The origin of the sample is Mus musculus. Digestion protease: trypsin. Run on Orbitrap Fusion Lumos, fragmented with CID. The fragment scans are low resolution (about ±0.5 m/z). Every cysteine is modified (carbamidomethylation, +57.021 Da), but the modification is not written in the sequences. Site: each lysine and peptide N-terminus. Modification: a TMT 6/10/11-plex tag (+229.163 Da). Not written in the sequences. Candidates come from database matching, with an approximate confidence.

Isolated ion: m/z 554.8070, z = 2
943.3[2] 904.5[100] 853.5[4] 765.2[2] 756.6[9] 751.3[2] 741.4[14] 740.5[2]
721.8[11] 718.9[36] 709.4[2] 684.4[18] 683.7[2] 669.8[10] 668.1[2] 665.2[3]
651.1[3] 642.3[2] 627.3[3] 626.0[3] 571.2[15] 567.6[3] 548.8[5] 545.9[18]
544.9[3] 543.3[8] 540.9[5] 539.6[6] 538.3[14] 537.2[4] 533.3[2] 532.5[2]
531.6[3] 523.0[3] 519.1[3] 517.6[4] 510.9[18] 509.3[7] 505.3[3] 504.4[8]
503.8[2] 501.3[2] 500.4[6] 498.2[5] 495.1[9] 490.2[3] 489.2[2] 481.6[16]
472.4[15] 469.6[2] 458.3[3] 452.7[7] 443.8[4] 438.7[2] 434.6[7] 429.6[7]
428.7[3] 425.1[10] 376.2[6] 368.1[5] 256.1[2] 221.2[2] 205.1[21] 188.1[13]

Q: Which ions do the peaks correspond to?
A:
m/z 205.1: y1+ +W
m/z 368.1: y2+ +Y
m/z 425.1: y3+ +G
m/z 538.3: y4+ +L
m/z 458.3: b2+ +PM
m/z 571.2: b3+ +I
m/z 684.4: b4+ +L
m/z 741.4: b5+ +G
m/z 904.5: b6+ +Y
m/z 543.3: a3+
m/z 545.9: precursor-H2O++

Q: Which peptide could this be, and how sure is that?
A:
#1 PMILGYW (confidence 98%)

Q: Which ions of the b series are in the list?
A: b2, b3, b4, b5 and b6.

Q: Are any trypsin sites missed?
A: None.